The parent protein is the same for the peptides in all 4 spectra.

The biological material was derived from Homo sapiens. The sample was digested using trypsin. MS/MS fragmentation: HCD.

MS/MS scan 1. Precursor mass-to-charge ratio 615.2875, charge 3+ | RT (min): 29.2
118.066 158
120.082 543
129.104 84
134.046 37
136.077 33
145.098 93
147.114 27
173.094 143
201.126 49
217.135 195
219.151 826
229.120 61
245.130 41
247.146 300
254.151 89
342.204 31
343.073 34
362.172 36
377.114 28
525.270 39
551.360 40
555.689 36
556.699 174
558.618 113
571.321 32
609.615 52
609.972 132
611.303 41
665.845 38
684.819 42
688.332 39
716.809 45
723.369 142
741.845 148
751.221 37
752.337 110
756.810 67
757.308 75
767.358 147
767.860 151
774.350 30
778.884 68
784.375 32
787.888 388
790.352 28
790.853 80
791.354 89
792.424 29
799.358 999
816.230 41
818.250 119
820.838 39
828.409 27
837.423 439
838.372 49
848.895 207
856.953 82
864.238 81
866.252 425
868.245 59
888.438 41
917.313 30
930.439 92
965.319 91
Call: FVDNM[Oxidation]YKGGQYYNTK
Estimated confidence: very strong, 99%
Fragment assignments: 799.358 = y_13^2; 219.151 = a_2; 120.082 = F immonium; 247.146 = b_2; 848.895 = y_14^2; 767.860 = y_13-64^2 13C; 741.845 = y_12^2; 767.358 = y_13-64^2; 173.094 = y_3-17^2; 930.439 = y_8; 129.104 = y_1-18; 609.615 = precursor-17^3; 684.819 = y_11^2; 611.303 = y_10^2; 688.332 = y_5; 525.270 = y_4; 362.172 = b_3; 136.077 = Y immonium; 790.352 = y_13-18^2; 377.114 = internal-DNM[Oxidation]; 147.114 = y_1

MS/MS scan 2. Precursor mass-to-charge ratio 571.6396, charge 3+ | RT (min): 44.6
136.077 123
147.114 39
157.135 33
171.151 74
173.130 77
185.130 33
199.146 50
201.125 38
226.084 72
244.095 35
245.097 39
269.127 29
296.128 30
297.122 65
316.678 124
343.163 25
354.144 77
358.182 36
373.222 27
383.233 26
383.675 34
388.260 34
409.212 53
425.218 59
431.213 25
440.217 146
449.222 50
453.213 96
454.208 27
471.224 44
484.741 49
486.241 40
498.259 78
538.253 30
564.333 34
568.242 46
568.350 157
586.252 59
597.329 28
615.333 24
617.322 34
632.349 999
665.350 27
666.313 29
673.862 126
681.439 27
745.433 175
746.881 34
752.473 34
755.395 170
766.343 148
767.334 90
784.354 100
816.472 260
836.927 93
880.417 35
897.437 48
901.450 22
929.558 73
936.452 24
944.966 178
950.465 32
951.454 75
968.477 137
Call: ENAGVDPTLAIPM[Oxidation]IQK
Estimated confidence: very strong, 99%
Fragment assignments: 632.349 = y_5; 816.472 = y_7; 745.433 = y_6; 568.350 = y_5-64; 766.343 = b_8-18; 968.477 = b_10; 316.678 = y_5^2; 784.354 = b_8; 453.213 = b_5-18; 767.334 = b_8-17; 354.144 = b_4-18; 951.454 = b_10-17; 929.558 = y_8; 226.084 = b_2-18; 297.122 = b_3-18; 586.252 = b_6; 897.437 = b_9; 568.242 = b_6-18; 471.224 = b_5; 486.241 = internal-PM[Oxidation]IQ; 245.097 = internal-PM[Oxidation]; 147.114 = y_1; 358.182 = internal-IPM[Oxidation]; 244.095 = b_2; 880.417 = b_9-17; 752.473 = y_7-64; 564.333 = y_10^2; 388.260 = y_3; 185.130 = internal-LA; 157.135 = internal-LA-28; 950.465 = b_10-18; 373.222 = y_6^2; 681.439 = y_6-64; 383.233 = internal-PTLA; 343.163 = internal-AGVD

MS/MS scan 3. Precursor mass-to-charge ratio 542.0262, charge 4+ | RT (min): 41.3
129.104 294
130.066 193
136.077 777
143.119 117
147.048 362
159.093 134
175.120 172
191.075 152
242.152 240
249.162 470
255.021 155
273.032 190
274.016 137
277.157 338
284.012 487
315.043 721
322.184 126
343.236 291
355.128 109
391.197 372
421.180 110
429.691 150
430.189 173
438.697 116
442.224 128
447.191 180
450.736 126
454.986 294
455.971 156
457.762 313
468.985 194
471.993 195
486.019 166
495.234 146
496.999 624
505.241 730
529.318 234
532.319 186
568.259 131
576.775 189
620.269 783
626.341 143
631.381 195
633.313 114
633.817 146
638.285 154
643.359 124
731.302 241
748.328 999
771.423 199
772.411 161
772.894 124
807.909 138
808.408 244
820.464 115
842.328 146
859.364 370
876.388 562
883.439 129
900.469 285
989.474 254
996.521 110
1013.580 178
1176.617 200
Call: KTLWNQELYIQQDNSER
Estimated confidence: very strong, 99%
Fragment assignments: 748.328 = y_6; 620.269 = y_5; 136.077 = Y immonium; 505.241 = y_4; 876.388 = y_7; 249.162 = internal-LY-28; 391.197 = y_3; 859.364 = y_7-17; 277.157 = internal-LY; 343.236 = b_3; 900.469 = b_7; 989.474 = y_8; 731.302 = y_6-17; 242.152 = internal-IQ; 529.318 = b_4; 1176.617 = b_9; 771.423 = b_6; 576.775 = y_9^2; 430.189 = y_7-17^2; 175.120 = y_1; 429.691 = y_7-18^2; 633.817 = y_10^2 13C; 626.341 = b_5-17; 159.093 = W immonium; 568.259 = y_9-17^2; 883.439 = b_7-17; 442.224 = b_7-17^2; 450.736 = b_7^2; 322.184 = b_5^2; 643.359 = b_5; 438.697 = y_7^2; 633.313 = y_10^2; 996.521 = b_8-17

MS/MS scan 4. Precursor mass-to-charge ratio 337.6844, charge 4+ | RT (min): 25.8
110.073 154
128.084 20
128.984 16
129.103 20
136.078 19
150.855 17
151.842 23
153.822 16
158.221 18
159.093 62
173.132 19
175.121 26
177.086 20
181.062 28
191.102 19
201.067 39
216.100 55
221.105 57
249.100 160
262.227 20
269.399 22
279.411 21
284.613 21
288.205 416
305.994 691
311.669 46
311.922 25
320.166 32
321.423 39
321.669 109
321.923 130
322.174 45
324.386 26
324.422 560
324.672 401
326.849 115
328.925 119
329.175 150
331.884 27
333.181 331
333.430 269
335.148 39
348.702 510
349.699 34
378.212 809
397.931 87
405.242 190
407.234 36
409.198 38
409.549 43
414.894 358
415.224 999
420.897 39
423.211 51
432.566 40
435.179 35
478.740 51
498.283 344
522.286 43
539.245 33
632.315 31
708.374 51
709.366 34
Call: SQHWLHRDLR
Estimated confidence: very strong, 99%
Fragment assignments: 378.212 = y_8^3; 348.702 = y_5^2; 288.205 = y_2; 498.283 = y_7^2; 333.181 = precursor-18^4; 333.430 = precursor-17^4; 405.242 = y_6^2; 110.073 = H immonium; 159.093 = W immonium; 216.100 = b_2; 522.286 = internal-LHRD; 420.897 = y_9^3; 335.148 = b_3-18; 409.198 = internal-HRD; 539.245 = b_4; 175.121 = y_1; 177.086 = b_3^2

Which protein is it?
G-patch domain and KOW motifs-containing protein (GPKOW, Q92917).

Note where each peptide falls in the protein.
ENAGVDPTLAIPMIQK (120-135), KTLWNQELYIQQDNSER (315-331), SQHWLHRDLR (354-363), FVDNMYKGGQYYNTK (366-380).

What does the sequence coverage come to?
The peptides include 58 of the 476 residues of the protein (12%).